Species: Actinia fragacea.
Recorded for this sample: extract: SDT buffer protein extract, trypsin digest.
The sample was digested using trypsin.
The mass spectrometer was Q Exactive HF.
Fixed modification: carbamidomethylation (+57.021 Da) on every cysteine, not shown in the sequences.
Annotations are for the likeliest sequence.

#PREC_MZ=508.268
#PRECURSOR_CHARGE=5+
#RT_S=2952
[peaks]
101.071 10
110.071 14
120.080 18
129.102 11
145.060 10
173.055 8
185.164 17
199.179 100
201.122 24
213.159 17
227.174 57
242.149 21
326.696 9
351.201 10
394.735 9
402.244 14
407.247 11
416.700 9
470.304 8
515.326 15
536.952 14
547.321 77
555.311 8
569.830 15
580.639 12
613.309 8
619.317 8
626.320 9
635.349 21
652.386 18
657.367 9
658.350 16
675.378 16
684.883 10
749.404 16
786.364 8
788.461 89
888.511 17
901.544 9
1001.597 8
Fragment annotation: y11++ 635.35 | y6+ 652.39 | y8+ 888.51 | a2+ 185.16 | b2+ 213.16 | y13++ 749.40 | y10++ 569.83 | y5+ 515.33 | imm(H) 110.07 | y4+ 402.24 | y16+++ 580.64 | y12++ 684.88 | imm(Q) 101.07 | y6++ 326.70 | b5+ 555.31 | y9+ 1001.60
Proposed sequence: IVINDGADGGQEVMHIHVHLLGGR
Conf.: 99%
Chemical formula: C109H177N35O33S
Calculated monoisotopic mass: 2536.2969 Da
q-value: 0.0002
Source protein: Histidine triad nucleotide-binding protein 1-like (LOC116301312, A0A6P8IH83)